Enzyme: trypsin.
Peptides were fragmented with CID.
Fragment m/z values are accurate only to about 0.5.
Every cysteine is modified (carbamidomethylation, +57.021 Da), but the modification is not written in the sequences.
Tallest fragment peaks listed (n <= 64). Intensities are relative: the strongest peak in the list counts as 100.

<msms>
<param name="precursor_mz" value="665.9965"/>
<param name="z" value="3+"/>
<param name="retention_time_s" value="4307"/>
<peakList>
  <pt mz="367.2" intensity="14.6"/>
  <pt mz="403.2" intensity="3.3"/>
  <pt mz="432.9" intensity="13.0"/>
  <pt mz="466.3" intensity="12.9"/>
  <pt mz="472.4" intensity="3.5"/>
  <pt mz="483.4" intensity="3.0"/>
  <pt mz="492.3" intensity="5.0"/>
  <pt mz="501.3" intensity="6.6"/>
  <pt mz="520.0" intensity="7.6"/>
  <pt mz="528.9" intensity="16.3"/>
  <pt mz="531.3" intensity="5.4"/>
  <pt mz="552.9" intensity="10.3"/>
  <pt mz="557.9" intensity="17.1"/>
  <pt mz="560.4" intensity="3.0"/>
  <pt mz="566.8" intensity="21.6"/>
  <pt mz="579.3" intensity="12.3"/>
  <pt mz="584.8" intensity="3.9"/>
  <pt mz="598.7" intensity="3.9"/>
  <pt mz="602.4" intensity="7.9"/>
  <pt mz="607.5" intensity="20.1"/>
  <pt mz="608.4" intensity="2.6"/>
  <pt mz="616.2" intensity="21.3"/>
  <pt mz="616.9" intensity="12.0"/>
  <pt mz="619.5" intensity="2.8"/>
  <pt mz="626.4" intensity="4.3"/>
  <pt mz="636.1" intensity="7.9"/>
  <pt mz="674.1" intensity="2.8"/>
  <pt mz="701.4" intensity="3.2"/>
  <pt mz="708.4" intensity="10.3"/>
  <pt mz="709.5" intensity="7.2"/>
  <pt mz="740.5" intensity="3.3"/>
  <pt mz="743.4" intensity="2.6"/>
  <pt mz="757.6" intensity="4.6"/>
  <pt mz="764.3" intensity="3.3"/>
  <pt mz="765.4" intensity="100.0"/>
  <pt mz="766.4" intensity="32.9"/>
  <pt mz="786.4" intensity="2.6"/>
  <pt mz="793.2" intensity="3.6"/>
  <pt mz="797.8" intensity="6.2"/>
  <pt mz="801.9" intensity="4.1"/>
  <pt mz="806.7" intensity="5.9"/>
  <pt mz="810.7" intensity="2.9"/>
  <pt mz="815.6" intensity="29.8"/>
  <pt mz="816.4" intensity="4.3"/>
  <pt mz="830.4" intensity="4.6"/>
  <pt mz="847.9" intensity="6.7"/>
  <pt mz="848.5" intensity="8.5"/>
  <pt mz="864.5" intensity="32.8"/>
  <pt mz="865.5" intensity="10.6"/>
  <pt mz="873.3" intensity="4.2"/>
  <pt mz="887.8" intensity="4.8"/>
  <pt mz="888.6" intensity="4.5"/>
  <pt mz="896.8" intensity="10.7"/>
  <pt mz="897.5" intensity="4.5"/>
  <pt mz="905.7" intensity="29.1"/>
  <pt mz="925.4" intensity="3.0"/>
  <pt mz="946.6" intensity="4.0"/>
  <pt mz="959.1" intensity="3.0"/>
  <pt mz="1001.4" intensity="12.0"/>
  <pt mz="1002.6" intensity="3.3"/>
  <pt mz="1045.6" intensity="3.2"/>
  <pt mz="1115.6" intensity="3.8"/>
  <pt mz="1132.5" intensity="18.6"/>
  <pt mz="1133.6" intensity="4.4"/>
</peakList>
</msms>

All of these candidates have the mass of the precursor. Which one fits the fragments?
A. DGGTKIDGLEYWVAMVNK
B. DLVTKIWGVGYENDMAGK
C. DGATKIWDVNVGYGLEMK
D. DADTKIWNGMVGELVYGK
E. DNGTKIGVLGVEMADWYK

Final answer: D, DADTKIWNGMVGELVYGK. Tally of matched b and y ions: 3 for A, 5 for B, 6 for C, 23 for D and 2 for E.

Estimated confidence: 99%
Explained peaks: y3 = 367.2; y4 = 466.3; y5 = 579.3; y6 = 708.4; y7 = 765.4; y8 = 864.5; y8 2+ = 432.9; y16 2+ = 905.7; b4 = 403.2; b5 = 531.3; b7 = 830.4; b9 = 1001.4; b9 2+ = 501.3; b10 = 1132.5; b10 2+ = 566.8; b11 2+ = 616.2; b15 2+ = 815.6; b6-H2O = 626.4; b10-H2O 2+ = 557.9; b11-H2O 2+ = 607.5; y7 M+1 = 766.4; y8 M+1 = 865.5; b9 M+1 = 1002.6; b10 M+1 = 1133.6